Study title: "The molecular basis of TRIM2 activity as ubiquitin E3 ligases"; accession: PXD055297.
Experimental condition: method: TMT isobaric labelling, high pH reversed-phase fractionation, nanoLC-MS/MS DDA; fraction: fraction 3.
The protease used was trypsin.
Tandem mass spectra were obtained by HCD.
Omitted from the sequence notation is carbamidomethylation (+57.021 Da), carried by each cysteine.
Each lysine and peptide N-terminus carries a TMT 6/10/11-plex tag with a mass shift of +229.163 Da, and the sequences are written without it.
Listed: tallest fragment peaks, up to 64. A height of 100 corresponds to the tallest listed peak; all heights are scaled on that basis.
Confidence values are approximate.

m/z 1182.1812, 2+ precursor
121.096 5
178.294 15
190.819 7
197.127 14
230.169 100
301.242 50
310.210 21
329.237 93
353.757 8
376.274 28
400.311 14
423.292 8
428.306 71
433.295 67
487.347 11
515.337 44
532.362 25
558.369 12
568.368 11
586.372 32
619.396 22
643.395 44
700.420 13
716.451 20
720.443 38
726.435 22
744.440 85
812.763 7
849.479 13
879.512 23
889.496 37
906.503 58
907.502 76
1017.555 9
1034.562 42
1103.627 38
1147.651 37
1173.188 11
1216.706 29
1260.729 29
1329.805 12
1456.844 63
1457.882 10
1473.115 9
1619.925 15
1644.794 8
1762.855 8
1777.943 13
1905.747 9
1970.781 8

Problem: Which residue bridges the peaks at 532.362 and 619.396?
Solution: gap=87.034; residue=serine (S); residue mass=87.032

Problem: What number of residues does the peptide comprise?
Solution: 19 residues long.

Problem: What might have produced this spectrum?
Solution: VVSAGTYPVLIQGETSVGK - secure

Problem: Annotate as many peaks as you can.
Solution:
internal PV: 197.127
cleaved tag: 230.169
a1: 301.242
internal PVL: 310.210
b1: 329.237
y1: 376.274
a2: 400.311
internal PVLI: 423.292
b2: 428.306
y2: 433.295
a3: 487.347
b3: 515.337
y3: 532.362
b4-H2O: 568.368
b4: 586.372
y4: 619.396
b5: 643.395
a6: 716.451
y5: 720.443
b6-H2O: 726.435
b6: 744.440
y6: 849.479
a7: 879.512
y15^2: 889.496
y7: 906.503
b7: 907.502
y8: 1034.562
b9: 1103.627
y9: 1147.651
parent-H2O^2: 1173.188
b10: 1216.706
y10: 1260.729
b11: 1329.805
y12: 1456.844
y13: 1619.925